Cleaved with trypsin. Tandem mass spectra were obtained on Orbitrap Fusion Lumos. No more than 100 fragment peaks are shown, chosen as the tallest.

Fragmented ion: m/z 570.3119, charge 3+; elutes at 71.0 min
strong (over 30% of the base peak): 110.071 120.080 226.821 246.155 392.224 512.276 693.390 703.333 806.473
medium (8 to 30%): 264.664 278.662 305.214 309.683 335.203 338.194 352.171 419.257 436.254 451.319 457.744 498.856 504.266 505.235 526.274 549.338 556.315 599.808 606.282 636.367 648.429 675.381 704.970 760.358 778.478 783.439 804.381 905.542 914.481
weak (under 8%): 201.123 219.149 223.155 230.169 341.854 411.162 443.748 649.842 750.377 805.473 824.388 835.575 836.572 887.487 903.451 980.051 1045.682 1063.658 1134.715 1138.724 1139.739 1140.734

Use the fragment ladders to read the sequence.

The neutral mass is 1707.914 Da for the 3+ precursor at m/z 570.3119.

y series, C-terminal end first, starting from the mass of water plus a proton (19.018):
y2 246.155: +227.137 = a gap consistent with A + R, or L/I + N, or Q + V
y(n) 505.235: +259.080 = a gap consistent with M + Q
y(n) 606.282: +101.047 = T
y(n) 703.333: +97.051 = P
y(n) 804.381: +101.048 = T
y(n) 903.451: +99.070 = V
Final y -> MH+: 805.47 = an unread stretch

Reading the b ions from the N-terminus, with a proton (1.007) as the start:
b1 436.254: +435.247 = M with the terminal +304.21
b2 549.338: +113.084 = L/I
b3 636.367: +87.029 = S
b4 693.390: +57.023 = G
b5 806.473: +113.083 = L/I
b6 905.542: +99.069 = V

From these steps alone: (+304.21)-MLSGLVTPT(259.080 Da)(227.137 Da). Read L as L or I.

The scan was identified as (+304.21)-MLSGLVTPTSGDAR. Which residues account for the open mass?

Gap 259.080 -> SGD (259.080)
Gap 227.137 -> AR (227.138)
Whole peptide: calculated 1707.915 Da, measured 1707.914.

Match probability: 99%
Fragment ions: y2 = 246.155, y5 = 505.235, y6 = 606.282, y7 = 703.333, y7 2+ = 352.171, y8 = 804.381, y9 = 903.451, b1 = 436.254, b2 = 549.338, b3 = 636.367, b4 = 693.390, b5 = 806.473, b6 = 905.542, b4-H2O = 675.381, a5 = 778.478, cleaved tag = 305.214